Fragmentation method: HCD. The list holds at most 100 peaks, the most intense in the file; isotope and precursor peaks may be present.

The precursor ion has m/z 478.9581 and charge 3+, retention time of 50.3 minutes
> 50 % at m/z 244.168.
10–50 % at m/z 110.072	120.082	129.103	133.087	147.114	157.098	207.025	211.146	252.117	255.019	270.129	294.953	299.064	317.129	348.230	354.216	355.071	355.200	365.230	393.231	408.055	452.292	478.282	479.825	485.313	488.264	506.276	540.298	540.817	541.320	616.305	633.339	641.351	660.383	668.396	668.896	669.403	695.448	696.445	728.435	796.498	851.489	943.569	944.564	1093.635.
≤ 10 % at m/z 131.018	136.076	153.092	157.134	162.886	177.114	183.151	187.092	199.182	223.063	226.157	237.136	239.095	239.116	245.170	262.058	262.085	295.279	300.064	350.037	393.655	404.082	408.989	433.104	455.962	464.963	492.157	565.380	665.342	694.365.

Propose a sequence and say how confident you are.
VGVVHFTPLIQPK (0.99)

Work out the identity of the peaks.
[(147.114, "y1 +K"), (244.168, "y2 +P"), (485.313, "y4 +IQ"), (695.448, "y6 +PL"), (348.230, "y6++"), (796.498, "y7 +T"), (943.569, "y8 +F"), (540.817, "y9++ +H"), (668.396, "y12++ +GVV"), (157.098, "b2 +VG"), (226.157, "y2-H2O"), (354.216, "y3-H2O"), (355.200, "y3-NH3"), (129.103, "a2"), (183.151, "int(PL-CO)"), (211.146, "int(PL)"), (237.136, "int(VH)"), (452.292, "int(PLIQ)"), (110.072, "H immonium"), (120.082, "F immonium"), (245.170, "y2 isotope"), (668.896, "y12++ isotope"), (669.403, "y12++ 2nd isotope"), (696.445, "y6 isotope"), (944.564, "y8 isotope")]